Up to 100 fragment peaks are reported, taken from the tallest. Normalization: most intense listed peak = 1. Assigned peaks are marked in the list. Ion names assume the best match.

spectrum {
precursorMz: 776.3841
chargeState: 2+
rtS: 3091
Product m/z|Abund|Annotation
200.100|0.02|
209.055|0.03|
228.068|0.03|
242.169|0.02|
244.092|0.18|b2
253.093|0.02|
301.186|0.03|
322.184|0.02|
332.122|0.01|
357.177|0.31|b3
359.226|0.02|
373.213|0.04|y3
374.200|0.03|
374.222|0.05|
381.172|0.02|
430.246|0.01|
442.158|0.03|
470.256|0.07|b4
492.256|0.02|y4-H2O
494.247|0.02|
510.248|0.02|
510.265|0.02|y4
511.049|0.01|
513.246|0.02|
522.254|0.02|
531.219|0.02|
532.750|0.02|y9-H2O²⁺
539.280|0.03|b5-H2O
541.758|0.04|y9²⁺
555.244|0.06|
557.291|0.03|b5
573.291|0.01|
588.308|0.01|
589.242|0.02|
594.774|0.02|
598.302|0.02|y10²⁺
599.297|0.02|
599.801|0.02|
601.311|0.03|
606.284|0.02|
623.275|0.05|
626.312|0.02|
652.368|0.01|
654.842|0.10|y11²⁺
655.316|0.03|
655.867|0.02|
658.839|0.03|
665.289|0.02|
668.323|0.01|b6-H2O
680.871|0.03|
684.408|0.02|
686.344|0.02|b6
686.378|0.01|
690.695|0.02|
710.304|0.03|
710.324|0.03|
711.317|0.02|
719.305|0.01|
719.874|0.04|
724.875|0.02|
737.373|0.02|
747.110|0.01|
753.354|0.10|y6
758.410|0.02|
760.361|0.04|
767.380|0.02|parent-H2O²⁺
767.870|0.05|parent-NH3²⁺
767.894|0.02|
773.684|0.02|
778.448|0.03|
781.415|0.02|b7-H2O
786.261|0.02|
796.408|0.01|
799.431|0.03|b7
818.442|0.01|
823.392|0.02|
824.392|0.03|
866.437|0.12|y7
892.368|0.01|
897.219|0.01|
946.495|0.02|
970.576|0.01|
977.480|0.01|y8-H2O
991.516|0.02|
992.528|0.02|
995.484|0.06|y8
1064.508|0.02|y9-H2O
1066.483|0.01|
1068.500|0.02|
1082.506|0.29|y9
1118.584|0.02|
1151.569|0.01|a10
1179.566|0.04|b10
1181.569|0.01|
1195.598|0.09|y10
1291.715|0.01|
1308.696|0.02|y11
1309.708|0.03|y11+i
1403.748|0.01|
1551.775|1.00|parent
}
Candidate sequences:
1) DQILSELENHPEK (high)
PTMs: none
Formula: C66H106N18O25
Calculated monoisotopic mass: 1550.7577 Da
Mass error: -2.6 ppm
Bond coverage: 8 of 12
From protein: Putative cysteine ligase BshC (bshC, A5F9Z4)
Residues: 307-319

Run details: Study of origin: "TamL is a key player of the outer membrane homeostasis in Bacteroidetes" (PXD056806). Sample: Flavobacterium johnsoniae. Sample conditions: medium: CYE medium. The protease here was trypsin. For these measurements the instrument was timsTOF Pro.